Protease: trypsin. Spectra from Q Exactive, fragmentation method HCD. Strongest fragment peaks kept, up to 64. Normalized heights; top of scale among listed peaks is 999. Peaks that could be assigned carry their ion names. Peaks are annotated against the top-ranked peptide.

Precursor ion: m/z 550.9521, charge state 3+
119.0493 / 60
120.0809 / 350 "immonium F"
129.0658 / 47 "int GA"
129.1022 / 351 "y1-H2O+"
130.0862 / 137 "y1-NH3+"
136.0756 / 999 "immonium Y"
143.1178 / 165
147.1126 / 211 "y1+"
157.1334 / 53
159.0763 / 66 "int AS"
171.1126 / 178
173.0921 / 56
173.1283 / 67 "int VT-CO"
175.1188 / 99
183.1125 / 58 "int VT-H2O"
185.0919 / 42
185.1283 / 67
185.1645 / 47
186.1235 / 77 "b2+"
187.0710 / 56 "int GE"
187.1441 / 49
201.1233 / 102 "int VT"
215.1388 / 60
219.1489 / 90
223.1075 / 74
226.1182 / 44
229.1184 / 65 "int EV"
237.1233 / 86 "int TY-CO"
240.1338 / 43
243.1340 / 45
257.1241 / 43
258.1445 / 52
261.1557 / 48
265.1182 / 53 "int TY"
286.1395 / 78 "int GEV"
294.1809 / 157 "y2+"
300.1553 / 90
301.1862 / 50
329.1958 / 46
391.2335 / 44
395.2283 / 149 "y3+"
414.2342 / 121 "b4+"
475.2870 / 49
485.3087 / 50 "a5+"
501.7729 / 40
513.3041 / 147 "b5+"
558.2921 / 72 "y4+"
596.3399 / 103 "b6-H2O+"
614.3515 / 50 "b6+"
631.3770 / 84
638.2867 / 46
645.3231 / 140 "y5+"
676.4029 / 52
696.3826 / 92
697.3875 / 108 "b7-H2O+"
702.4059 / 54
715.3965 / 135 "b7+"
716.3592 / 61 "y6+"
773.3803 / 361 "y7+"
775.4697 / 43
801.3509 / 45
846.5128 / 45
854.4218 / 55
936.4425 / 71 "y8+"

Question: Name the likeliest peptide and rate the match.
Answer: KGEVVTTYGASYTFK, probability 99%

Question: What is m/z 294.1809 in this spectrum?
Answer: m/z 294.1809 is identified as y2+, representing the last 2 residues (FK), charge 1+.

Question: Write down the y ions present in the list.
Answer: y1, y2, y3, y4, y5, y6, y7 and y8.

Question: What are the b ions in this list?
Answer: b2, b4, b5, b6 and b7.

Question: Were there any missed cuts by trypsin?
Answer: It contains 1, located after K1.